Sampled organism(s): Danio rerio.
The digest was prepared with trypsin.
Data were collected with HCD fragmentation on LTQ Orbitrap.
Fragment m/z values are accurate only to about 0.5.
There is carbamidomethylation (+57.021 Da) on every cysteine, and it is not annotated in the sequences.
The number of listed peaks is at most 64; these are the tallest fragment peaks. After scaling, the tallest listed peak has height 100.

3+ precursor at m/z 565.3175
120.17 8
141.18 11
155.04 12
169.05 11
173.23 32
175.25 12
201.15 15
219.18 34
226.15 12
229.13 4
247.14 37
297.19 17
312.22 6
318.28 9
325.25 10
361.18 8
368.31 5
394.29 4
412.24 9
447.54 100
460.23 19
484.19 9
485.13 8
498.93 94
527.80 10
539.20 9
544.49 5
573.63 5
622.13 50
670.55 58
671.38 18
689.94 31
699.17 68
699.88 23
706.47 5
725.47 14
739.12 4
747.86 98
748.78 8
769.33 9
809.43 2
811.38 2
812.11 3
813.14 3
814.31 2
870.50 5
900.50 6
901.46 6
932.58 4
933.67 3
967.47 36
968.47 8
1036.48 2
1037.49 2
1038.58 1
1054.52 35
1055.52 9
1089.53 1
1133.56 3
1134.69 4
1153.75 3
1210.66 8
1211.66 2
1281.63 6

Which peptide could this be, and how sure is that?
SIPGPPGRPIVFDVSR
Certainty: confident

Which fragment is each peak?
120.17 -> imm(F) | 173.23 -> a(2)+ | 175.25 -> y(1)+ | 201.15 -> b(2)+ | 312.22 -> y(5)++ | 361.18 -> y(3)+ | 447.54 -> y(12)+++ | 498.93 -> y(14)+++ | 527.80 -> b(11)-NH3++ or b(11)-H2O++ | 573.63 -> y(10)++ | 622.13 -> y(11)++ | 670.55 -> y(12)++ | 689.94 -> y(13)-H2O++ | 699.17 -> y(13)++ | 747.86 -> y(14)++ | 932.58 -> y(8)+

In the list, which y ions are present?
y1, y3, y5, y8, y10, y11, y12, y13 and y14.

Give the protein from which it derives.
Titin isoform X1 (ttn.1, A0AC58GHJ4), residues 24271 to 24286.